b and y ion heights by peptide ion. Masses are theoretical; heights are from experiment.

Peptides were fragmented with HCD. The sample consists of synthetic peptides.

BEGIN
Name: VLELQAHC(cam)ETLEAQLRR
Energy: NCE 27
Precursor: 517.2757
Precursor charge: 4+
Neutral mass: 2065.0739
M/Z, Abund, label
175.119, 1, y1
213.160, 17, b2
215.138, 5, y5³⁺
322.204, 3, y5²⁺
342.202, 2, b3
471.574, 3, y11³⁺
493.791, 1, y8²⁺
495.253, 5, y12³⁺
537.939, 6, y13³⁺
575.634, 29, y14³⁺
618.648, 100, y15³⁺
638.327, 8, y10²⁺
656.342, 48, y16³⁺
706.857, 10, y11²⁺
742.375, 14, y12²⁺
806.405, 8, y13²⁺
862.947, 2, y14²⁺
END

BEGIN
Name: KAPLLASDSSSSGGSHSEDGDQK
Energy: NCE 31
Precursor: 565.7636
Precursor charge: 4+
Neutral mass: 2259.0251
M/Z, Abund, label
147.113, 43, y1
200.139, 11, b2
275.171, 59, y2
297.702, 18, b6²⁺
341.218, 7, b7²⁺
410.276, 56, b4
442.248, 7, b9²⁺
447.220, 19, y4
458.194, 8, y8²⁺
523.360, 99, b5
530.221, 13, y10²⁺
558.731, 56, y11²⁺
562.247, 9, y5
594.397, 53, b6
602.247, 100, y12²⁺
645.763, 99, y13²⁺
681.429, 12, b7
689.279, 56, y14²⁺
732.795, 49, y15²⁺
778.321, 27, y7
790.309, 36, y16²⁺
796.456, 29, b8
833.825, 27, y17²⁺
869.343, 16, y18²⁺
915.380, 14, y8
1116.455, 16, y11
END

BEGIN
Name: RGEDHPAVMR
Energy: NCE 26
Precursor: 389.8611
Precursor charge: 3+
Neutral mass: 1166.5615
M/Z, Abund, label
175.119, 14, y1
287.163, 100, y5²⁺
298.133, 21, b5²⁺
306.159, 7, y2
343.172, 6, b3
346.659, 3, b6²⁺
355.692, 3, y6²⁺
382.178, 7, b7²⁺
405.228, 35, y3
413.205, 2, y7²⁺
431.712, 3, b8²⁺
458.199, 99, b4
476.265, 65, y4
506.237, 2, y9²⁺
573.318, 81, y5
595.258, 60, b5
END

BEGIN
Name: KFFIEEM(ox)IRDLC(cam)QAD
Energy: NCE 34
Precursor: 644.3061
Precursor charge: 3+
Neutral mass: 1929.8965
M/Z, Abund, label
134.045, 79, y1
205.082, 59, y2
276.171, 16, b2
333.140, 5, y3
397.708, 3, b6²⁺
423.239, 12, b3
536.323, 13, b4
605.818, 6, b9²⁺
663.332, 59, b10²⁺
665.366, 11, b5
719.874, 100, b11²⁺
794.408, 10, b6
799.889, 65, b12²⁺
863.918, 49, b13²⁺
899.437, 4, b14²⁺
END

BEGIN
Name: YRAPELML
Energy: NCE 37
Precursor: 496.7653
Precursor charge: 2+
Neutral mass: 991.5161
M/Z, Abund, label
132.102, 27, y1
263.142, 10, y2
320.172, 8, b2
365.698, 2, b6²⁺
391.209, 8, b3
617.304, 100, b5
730.388, 50, b6
861.429, 9, b7
END

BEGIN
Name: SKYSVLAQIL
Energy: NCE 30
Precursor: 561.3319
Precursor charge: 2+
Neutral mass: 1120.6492
M/Z, Abund, label
132.102, 37, y1
216.134, 18, b2
245.186, 48, y2
339.695, 4, b6²⁺
373.245, 7, y3
375.213, 19, b7²⁺
379.198, 6, b3
439.243, 11, b8²⁺
444.282, 4, y4
466.230, 5, b4
495.785, 3, b9²⁺
565.298, 18, b5
678.382, 36, b6
749.419, 32, b7
877.478, 100, b8
990.562, 20, b9
END

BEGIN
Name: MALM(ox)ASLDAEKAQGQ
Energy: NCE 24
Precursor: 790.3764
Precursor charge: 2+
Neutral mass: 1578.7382
M/Z, Abund, label
147.076, 96, y1
203.085, 16, b2
204.098, 62, y2
316.169, 42, b3
332.156, 53, y3
403.194, 19, y4
463.204, 37, b4
531.289, 34, y5
534.241, 40, b5
632.796, 36, y12²⁺
660.331, 40, y6
688.831, 37, b13²⁺
689.338, 69, y13²⁺
731.368, 81, y7
734.358, 54, b7
846.395, 100, y8
849.384, 36, b8
920.422, 16, b9
959.479, 52, y9
1046.511, 85, y10
1049.464, 25, b10
1117.548, 76, y11
1248.596, 23, b12
1264.584, 36, y12
1376.655, 48, b13
1377.668, 21, y13
1433.676, 25, b14
END

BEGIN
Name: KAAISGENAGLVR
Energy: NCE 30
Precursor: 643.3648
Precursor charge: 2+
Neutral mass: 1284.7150
M/Z, Abund, label
175.119, 13, y1
200.139, 10, b2
271.176, 13, b3
274.187, 2, y2
384.261, 22, b4
444.293, 5, y4
471.293, 5, b5
515.330, 4, y5
579.317, 1, y12²⁺
629.373, 10, y6
657.357, 2, b7
758.416, 7, y7
815.437, 30, y8
842.437, 3, b9
902.469, 100, y9
1012.542, 4, b11
1015.553, 32, y10
1086.590, 43, y11
1111.611, 2, b12
1157.627, 35, y12
END

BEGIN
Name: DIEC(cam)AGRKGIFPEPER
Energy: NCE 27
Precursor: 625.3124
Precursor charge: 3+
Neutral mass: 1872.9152
M/Z, Abund, label
175.119, 16, y1
229.118, 37, b2
314.158, 24, y5²⁺
358.161, 13, b3
387.693, 14, y6²⁺
401.214, 19, y3
465.727, 2, b8²⁺
494.237, 8, b9²⁺
518.192, 3, b4
530.257, 5, y4
536.793, 14, y9²⁺
550.779, 12, b10²⁺
589.229, 2, b5
624.314, 18, b11²⁺
627.310, 83, y5
643.354, 22, y11²⁺
672.840, 2, b12²⁺
678.873, 31, y12²⁺
737.361, 9, b13²⁺
758.888, 55, y13²⁺
774.378, 29, y6
823.409, 100, y14²⁺
850.409, 6, b15²⁺
887.462, 1, y7
944.484, 5, y8
987.468, 3, b9
1100.552, 4, b10
1247.620, 2, b11
END

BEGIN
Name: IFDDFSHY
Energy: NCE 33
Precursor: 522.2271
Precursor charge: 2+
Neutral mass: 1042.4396
M/Z, Abund, label
182.081, 7, y1
261.160, 17, b2
319.140, 89, y2
376.187, 3, b3
406.172, 34, y3
465.685, 3, y7²⁺
553.241, 24, y4
668.267, 31, y5
783.294, 100, y6
930.363, 83, y7
END

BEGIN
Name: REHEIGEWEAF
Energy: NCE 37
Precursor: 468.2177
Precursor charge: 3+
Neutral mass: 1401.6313
M/Z, Abund, label
166.086, 100, y1
212.109, 2, b3²⁺
237.123, 12, y2
276.630, 12, b4²⁺
286.151, 5, b2
333.172, 6, b5²⁺
361.683, 16, b6²⁺
423.210, 13, b3
426.204, 18, b7²⁺
519.244, 4, b8²⁺
552.245, 34, y4
583.765, 7, b9²⁺
665.337, 13, b5
722.358, 16, b6
851.401, 59, b7
1037.480, 10, b8
1166.522, 1, b9
END

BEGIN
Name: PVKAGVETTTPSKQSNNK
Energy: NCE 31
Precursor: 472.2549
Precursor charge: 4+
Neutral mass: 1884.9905
M/Z, Abund, label
131.081, 2, y2²⁺
147.113, 14, y1
197.128, 12, b2
240.133, 3, y6³⁺
261.156, 9, y2
276.679, 10, b6²⁺
295.648, 2, y5²⁺
301.495, 3, y8³⁺
325.223, 5, b3
335.177, 2, y9³⁺
341.200, 13, b7²⁺
359.696, 7, y6²⁺
375.199, 5, y3
391.724, 11, b8²⁺
396.261, 5, b4
403.212, 5, y7²⁺
442.248, 8, b9²⁺
451.738, 100, y8²⁺
453.282, 5, b5
462.231, 26, y4
492.772, 4, b10²⁺
502.262, 31, y9²⁺
552.786, 14, y10²⁺
563.964, 16, y16³⁺
590.289, 24, y5
596.987, 11, y17³⁺
603.310, 34, y11²⁺
667.831, 16, y12²⁺
681.393, 6, b7
717.365, 1, y13²⁺
718.384, 8, y6
745.876, 4, y14²⁺
781.394, 10, y15²⁺
782.441, 6, b8
805.416, 10, y7
845.442, 1, y16²⁺
883.488, 2, b9
902.469, 25, y8
984.536, 3, b10
1003.517, 3, y9
1104.564, 1, y10
END